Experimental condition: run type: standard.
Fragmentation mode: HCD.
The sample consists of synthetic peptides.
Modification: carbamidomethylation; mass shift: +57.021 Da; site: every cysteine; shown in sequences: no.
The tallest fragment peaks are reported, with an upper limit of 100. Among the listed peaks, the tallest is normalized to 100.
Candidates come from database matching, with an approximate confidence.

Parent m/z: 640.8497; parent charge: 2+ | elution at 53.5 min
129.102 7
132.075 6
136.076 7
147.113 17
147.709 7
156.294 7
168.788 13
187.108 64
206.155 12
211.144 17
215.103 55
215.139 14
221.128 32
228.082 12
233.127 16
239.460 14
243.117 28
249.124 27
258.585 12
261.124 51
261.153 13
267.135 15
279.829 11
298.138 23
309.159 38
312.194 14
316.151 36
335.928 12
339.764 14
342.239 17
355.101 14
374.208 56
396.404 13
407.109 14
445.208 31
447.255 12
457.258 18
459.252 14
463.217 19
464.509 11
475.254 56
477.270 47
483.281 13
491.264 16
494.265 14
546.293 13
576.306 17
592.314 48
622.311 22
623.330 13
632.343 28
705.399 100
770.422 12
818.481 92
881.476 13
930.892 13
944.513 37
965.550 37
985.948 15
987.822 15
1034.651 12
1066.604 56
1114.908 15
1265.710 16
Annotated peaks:
  147.11 y1
  491.26 y4
  592.31 y5
  705.40 y6
  818.48 y7
  965.55 y8
  483.28 y8++
  1066.60 y9
  215.10 b2
  316.15 b3
  463.22 b4
  576.31 b5
  129.10 y1-H2O
  298.14 b3-H2O
  445.21 b4-H2O
  187.11 a2
  632.34 prec-NH3++
  215.14 int(IT)
  221.13 int(TF-CO)
  249.12 int(TF)
Proposed sequence: DVTFLITNMVK
Match confidence: near certain
Modified residues: none | Chemical formula: C58H97N13O17S | Theoretical neutral mass: 1279.6846 Da | Precursor error: +0.2 ppm | Intensity explained: 48% | Cleavages seen: 7 of 10 | Measured neutral mass: 1279.685 Da